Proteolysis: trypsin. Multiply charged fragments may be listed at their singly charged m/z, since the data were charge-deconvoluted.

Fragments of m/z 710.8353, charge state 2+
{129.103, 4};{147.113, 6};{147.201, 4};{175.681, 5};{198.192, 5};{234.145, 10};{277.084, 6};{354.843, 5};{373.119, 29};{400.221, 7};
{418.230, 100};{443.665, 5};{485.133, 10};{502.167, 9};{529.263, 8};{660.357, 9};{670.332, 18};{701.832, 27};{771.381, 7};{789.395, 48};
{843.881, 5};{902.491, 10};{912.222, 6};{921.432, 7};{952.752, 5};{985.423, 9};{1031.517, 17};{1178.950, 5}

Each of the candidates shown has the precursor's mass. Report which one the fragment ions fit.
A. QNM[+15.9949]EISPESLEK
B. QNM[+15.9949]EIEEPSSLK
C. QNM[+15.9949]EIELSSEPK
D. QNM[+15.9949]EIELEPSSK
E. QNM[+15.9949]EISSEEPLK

D

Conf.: 0.99
Ions assigned:
147.113	y1 +K
234.145	y2 +S
418.230	y4 +PS
660.357	y6 +LE
789.395	y7 +E
902.491	y8 +I
1031.517	y9 +E
129.103	y1-H2O
400.221	y4-H2O
529.263	y5-H2O
771.381	y7-H2O
373.119	b3-NH3
502.167	b4-NH3
985.423	b8-H2O
701.832	precursor-H2O++
277.084	internal M[+15.9949]E